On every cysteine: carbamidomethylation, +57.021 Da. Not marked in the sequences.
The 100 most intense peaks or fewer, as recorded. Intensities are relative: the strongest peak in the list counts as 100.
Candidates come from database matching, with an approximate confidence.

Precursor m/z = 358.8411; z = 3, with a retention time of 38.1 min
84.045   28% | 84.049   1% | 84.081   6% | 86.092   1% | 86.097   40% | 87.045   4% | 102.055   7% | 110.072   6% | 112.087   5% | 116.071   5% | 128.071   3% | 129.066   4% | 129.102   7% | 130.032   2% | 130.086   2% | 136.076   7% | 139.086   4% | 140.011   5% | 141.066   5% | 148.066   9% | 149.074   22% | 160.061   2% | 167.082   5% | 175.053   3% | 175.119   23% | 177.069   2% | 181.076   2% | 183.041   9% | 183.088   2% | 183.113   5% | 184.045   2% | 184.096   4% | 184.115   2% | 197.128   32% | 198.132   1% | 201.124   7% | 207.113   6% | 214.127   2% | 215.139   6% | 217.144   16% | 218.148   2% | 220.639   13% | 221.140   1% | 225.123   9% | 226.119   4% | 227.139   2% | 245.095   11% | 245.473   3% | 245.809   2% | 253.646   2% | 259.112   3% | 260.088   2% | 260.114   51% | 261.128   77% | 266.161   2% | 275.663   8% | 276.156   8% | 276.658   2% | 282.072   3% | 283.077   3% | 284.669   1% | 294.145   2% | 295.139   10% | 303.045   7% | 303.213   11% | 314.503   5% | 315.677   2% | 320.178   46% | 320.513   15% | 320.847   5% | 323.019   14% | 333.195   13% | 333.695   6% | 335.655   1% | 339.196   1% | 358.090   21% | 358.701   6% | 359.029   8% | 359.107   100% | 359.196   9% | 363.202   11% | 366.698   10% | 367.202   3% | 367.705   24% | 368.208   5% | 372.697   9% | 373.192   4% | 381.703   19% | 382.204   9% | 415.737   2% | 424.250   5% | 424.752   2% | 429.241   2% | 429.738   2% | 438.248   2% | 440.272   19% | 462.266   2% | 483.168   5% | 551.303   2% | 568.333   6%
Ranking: {"ELS[Phospho]PQHKR": "almost certain, 99%"}
Precursor mass error: -0.4 ppm | Share of listed intensity explained: 27% | Backbone bonds with an ion: 5 of 7 | Observed mass: 1073.501 Da | Residues the ladder does not order: E1-S3
Peak annotations: 84.045: imm(E-H2O), 84.081: imm(K-NH3), 86.097: imm(L/I), 102.055: a1, 110.072: imm(H), 112.087: imm(R-NH3), 175.119: y1, 215.139: a2, 220.639: y3++, 221.140: y3++ 13C, 225.123: b2-H2O, 276.156: y4-NH3++, 276.658: y4-NH3++ 13C, 284.669: y4++, 303.213: y2, 333.195: y5++, 333.695: y5++ 13C, 367.705: y6-H3PO4++, 368.208: y6-H3PO4++ 13C, 424.250: y7-H3PO4++, 424.752: y7-H3PO4++ 13C, 440.272: y3, 551.303: y4-NH3, 568.333: y4

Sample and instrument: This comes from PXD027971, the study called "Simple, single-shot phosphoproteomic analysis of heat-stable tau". Species listed for the study: Macaca mulatta and Rattus norvegicus. Experimental condition: material: dorsolateral prefrontal cortex; time: 15.5 years of age; age group: young; extract: heat-stable fraction, TiO2 phosphopeptide enrichment. The peptides come from proteins digested with trypsin. Spectrometer: Q Exactive.